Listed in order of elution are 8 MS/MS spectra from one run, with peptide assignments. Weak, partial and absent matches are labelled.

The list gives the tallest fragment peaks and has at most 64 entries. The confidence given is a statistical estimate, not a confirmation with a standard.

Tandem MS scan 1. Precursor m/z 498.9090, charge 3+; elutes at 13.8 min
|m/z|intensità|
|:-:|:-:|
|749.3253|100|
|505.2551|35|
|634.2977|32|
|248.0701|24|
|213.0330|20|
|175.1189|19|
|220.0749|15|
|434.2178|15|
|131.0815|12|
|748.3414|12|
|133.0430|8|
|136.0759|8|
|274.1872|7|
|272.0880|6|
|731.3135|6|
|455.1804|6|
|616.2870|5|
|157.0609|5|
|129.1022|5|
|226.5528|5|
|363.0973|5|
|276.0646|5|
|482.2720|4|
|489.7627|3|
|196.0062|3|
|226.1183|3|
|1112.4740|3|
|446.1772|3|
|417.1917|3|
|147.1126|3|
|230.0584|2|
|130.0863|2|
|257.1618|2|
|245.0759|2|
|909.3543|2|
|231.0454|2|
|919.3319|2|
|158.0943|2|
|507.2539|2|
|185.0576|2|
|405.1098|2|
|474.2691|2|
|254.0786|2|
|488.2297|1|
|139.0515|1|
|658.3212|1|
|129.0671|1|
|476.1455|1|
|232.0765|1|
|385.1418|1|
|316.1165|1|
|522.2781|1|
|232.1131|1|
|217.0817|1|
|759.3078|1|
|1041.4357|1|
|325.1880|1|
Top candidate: YYRHEYEAHVK, probability 0.90
Share of listed intensity explained: 30%; Precursor neutral mass: 1493.705 Da; Order not fixed by the main ion series: Y1-E5, Y6-E7, H9-V10
Fragment assignments: y1 at 147.11; b5 at 749.33; b7 at 1041.44; b8 at 1112.47; y1-H2O at 129.10; y1-NH3 at 130.09; b5-H2O at 731.31; imm Y at 136.08

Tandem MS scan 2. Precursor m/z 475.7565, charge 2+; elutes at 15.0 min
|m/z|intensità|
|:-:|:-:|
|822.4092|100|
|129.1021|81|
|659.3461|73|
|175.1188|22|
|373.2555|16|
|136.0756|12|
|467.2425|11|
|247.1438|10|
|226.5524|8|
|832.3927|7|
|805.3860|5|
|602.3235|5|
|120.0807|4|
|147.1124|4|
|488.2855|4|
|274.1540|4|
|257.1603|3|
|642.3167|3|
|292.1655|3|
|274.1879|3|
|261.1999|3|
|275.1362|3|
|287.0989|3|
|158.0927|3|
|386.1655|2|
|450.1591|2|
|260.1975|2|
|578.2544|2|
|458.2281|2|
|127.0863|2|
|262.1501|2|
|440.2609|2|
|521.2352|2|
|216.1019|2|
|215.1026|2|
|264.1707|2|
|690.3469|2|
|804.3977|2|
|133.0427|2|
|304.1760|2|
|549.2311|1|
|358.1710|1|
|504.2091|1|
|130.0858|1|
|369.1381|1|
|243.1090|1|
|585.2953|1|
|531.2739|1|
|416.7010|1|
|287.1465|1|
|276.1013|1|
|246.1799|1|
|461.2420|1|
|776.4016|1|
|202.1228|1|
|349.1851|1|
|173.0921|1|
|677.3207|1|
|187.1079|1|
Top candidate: KYGNDVVR, probability 0.99
Share of listed intensity explained: 65%; Precursor neutral mass: 949.498 Da; Order not fixed by the main ion series: none
Fragment assignments: y1 at 175.12; y2 at 274.19; y3 at 373.26; y4 at 488.29; y5 at 602.32; y6 at 659.35; y7 at 822.41; b2 at 292.17; b3 at 349.19; b5 at 578.25; b6 at 677.32; b7 at 776.40; y1-NH3 at 158.09; y2-NH3 at 257.16; y5-NH3 at 585.30; y6-NH3 at 642.32; y7-H2O at 804.40; y7-NH3 at 805.39; b2-H2O at 274.15; b2-NH3 at 275.14; a2 at 264.17; p-NH3++ at 467.24; internal-DV-CO at 187.11; internal-DV at 215.10; internal-GND at 287.10; internal-GNDV at 386.17; internal-YGND at 450.16; imm Y at 136.08

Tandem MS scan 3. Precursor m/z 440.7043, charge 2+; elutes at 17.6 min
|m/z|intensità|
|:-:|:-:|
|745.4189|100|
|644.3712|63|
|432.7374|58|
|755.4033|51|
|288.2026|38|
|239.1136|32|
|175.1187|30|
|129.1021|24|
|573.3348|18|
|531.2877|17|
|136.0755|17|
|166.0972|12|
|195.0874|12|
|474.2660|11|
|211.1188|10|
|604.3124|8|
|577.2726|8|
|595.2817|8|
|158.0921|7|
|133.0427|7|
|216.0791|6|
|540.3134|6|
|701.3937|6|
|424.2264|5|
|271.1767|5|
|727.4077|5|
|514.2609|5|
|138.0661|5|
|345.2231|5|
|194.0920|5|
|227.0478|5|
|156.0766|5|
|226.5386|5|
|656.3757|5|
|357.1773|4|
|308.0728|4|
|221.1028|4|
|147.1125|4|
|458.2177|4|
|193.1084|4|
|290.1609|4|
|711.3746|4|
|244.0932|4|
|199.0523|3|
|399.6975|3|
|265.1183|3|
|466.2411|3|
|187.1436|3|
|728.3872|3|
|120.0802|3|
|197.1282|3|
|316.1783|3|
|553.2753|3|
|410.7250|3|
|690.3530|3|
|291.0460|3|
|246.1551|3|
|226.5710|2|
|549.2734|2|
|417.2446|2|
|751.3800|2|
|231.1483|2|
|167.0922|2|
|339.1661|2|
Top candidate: C[+57.0215]M[+15.9949]VEVAR, probability 0.90
Share of listed intensity explained: 13%; Precursor neutral mass: 879.394 Da; Order not fixed by the main ion series: C1-M2
Fragment assignments: y1 at 175.12; y2 at 246.16; y3 at 345.22; y4 at 474.27; y5 at 573.33; b2 at 308.07; y1-NH3 at 158.09; y6-CH4SO at 656.38; a1 at 133.04

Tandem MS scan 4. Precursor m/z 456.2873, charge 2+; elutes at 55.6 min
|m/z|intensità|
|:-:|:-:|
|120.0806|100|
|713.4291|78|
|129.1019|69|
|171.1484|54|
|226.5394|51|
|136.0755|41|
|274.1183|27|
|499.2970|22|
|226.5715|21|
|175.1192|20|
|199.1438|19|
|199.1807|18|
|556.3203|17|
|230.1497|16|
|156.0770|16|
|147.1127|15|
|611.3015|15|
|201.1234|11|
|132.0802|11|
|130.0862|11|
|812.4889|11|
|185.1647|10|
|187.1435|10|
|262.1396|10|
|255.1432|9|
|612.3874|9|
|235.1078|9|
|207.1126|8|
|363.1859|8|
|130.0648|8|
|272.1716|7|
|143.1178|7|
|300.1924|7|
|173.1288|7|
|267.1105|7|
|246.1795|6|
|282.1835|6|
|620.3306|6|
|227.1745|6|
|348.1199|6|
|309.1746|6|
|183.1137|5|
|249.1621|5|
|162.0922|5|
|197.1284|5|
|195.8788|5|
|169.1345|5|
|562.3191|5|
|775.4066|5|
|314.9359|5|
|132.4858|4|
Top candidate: VVTINLPR, probability 0.50; VVTLNLPR, probability 0.50
The I/L forms fit the peaks equally well.
Precursor neutral mass: 910.560 Da
Fragment assignments, taking the likeliest candidate: y1 at 175.12; y2 at 272.17; y4 at 499.30; y5 at 612.39; y6 at 713.43; y7 at 812.49; b2 at 199.14; b3 at 300.19; y2-NH3 at 255.14; b3-H2O at 282.18; a2 at 171.15

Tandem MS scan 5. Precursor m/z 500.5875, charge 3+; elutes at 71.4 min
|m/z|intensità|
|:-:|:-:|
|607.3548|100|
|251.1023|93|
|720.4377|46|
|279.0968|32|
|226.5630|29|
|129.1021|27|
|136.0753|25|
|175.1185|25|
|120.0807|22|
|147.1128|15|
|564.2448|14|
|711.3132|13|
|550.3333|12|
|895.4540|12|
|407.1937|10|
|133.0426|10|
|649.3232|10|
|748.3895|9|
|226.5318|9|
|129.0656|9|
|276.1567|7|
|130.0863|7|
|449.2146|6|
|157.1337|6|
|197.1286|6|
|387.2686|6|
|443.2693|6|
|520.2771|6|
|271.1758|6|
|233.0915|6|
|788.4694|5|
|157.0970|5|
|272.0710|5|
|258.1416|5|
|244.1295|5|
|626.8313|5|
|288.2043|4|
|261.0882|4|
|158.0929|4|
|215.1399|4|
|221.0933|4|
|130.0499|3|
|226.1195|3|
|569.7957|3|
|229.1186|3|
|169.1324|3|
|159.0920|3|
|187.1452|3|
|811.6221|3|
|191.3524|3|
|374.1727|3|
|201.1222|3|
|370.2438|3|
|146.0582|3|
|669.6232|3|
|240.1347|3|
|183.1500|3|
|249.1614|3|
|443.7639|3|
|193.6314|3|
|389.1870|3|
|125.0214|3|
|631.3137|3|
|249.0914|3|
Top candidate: M[+15.9949]TLDKFVEIMEK, probability 0.99
Share of listed intensity explained: 21%; Precursor neutral mass: 1498.741 Da; Order not fixed by the main ion series: M1-T2, D4-K5
Fragment assignments: y1 at 147.11; y2 at 276.16; y3 at 407.19; y4 at 520.28; y5 at 649.32; y6 at 748.39; y7 at 895.45; y9++ at 569.80; b2 at 249.09; y1-H2O at 129.10; y1-NH3 at 130.09; y2-H2O at 258.14; y3-H2O at 389.19; y5-H2O at 631.31; a2 at 221.09; imm F at 120.08

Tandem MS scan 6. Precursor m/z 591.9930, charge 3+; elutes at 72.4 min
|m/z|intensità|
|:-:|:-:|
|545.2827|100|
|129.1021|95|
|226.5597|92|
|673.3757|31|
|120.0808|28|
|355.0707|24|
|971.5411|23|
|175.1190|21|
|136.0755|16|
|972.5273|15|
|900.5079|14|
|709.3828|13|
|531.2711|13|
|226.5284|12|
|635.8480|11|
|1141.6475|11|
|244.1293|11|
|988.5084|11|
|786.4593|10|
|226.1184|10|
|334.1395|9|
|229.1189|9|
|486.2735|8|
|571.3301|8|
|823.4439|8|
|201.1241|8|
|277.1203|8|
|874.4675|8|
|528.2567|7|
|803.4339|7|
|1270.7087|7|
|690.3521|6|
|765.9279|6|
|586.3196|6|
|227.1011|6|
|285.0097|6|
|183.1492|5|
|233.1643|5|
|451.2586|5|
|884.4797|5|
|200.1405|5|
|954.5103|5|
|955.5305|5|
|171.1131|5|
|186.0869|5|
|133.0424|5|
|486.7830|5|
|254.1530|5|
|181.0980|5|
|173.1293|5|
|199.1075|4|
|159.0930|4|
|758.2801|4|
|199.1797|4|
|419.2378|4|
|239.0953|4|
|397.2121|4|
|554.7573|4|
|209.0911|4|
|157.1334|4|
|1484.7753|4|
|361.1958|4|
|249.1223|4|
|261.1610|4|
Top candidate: KDIFEGIANIKPSWR, probability 0.99
Share of listed intensity explained: 55%; Precursor neutral mass: 1772.957 Da; Order not fixed by the main ion series: P12-S13
Fragment assignments: y1 at 175.12; y2 at 361.20; y4 at 545.28; y5 at 673.38; y6 at 786.46; y7 at 900.51; y8 at 971.54; y8++ at 486.27; y10 at 1141.65; y10++ at 571.33; y11 at 1270.71; y11++ at 635.85; y12++ at 709.38; y13++ at 765.93; y14++ at 823.44; b2 at 244.13; b6 at 690.35; b7 at 803.43; b8 at 874.47; b9 at 988.51; y4-NH3 at 528.26; y8-NH3 at 954.51; b2-H2O at 226.12; b2-NH3 at 227.10; p-NH3+++ at 586.32; internal-GI at 171.11; internal-AN at 186.09; internal-DI-CO at 201.12; internal-DI at 229.12; internal-IF-CO at 233.16; internal-FE-CO at 249.12; internal-IF at 261.16; internal-FE at 277.12; internal-FEG at 334.14; imm F at 120.08; imm W at 159.09

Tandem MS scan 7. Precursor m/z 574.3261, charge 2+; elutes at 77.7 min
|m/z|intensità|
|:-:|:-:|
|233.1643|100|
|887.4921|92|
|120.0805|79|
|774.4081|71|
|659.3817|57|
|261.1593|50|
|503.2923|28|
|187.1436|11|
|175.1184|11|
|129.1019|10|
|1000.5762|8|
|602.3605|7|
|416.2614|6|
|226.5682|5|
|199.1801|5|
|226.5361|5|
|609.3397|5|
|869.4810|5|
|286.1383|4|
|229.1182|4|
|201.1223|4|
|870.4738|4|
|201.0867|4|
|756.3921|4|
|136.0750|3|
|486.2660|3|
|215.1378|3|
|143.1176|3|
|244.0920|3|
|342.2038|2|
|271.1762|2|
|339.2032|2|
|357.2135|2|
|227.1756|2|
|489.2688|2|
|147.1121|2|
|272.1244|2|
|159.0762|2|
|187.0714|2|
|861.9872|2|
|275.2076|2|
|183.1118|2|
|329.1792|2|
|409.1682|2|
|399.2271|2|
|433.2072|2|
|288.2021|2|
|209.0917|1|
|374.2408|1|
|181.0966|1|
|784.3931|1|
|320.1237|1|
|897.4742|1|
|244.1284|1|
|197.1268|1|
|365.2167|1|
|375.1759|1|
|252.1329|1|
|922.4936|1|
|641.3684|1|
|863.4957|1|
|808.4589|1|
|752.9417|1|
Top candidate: FLLDGVSGAIR, probability 0.99
Share of listed intensity explained: 87%; Precursor neutral mass: 1146.638 Da; Order not fixed by the main ion series: G8-A9
Fragment assignments: y1 at 175.12; y2 at 288.20; y4 at 416.26; y5 at 503.29; y6 at 602.36; y7 at 659.38; y8 at 774.41; y9 at 887.49; y10 at 1000.58; b2 at 261.16; b3 at 374.24; b4 at 489.27; y2-NH3 at 271.18; y5-NH3 at 486.27; y7-H2O at 641.37; y8-H2O at 756.39; y9-H2O at 869.48; y9-NH3 at 870.47; a2 at 233.16; internal-LL-CO at 199.18; internal-LD-CO at 201.12; internal-LL at 227.18; internal-LD at 229.12; internal-GVS at 244.13; internal-DGV at 272.12; internal-LDG at 286.14; internal-SGAI at 329.18; internal-LLD at 342.20; imm F at 120.08

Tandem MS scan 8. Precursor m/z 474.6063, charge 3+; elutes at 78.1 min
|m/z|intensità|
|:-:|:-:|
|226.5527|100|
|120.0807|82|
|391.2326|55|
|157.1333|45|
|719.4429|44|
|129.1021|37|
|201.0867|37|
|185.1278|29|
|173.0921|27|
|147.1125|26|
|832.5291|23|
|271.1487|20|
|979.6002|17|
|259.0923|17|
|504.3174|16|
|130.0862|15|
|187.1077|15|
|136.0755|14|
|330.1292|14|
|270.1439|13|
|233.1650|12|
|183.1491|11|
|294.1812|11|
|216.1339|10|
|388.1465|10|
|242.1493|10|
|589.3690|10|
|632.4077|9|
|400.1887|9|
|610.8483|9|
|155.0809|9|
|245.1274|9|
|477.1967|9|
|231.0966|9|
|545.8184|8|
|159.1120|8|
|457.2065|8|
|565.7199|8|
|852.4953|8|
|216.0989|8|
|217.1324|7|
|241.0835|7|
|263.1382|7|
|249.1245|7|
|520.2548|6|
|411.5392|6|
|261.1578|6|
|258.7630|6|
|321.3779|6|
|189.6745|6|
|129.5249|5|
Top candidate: LAEEFISKLPFK, probability 0.99
Share of listed intensity explained: 65%; Precursor neutral mass: 1420.797 Da; Order not fixed by the main ion series: L1-A2
Fragment assignments: y1 at 147.11; y2 at 294.18; y3 at 391.23; y4 at 504.32; y5 at 632.41; y6 at 719.44; y7 at 832.53; y8 at 979.60; b2 at 185.13; y1-H2O at 129.10; y1-NH3 at 130.09; y9-H2O++ at 545.82; a2 at 157.13; internal-AE-CO at 173.09; internal-AE at 201.09; internal-SK at 216.13; internal-PF-CO at 217.13; internal-EE-CO at 231.10; internal-FI-CO at 233.17; internal-EE-H2O at 241.08; internal-PF at 245.13; internal-EE at 259.09; internal-FI at 261.16; internal-AEE at 330.13; internal-AEEF at 477.20; imm F at 120.08

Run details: The sample comes from Fervidobacterium changbaicum. Sample conditions: strain: CBS-1; genome: CP026721. Cleavage enzyme: trypsin. The instrument was Orbitrap Exploris 480.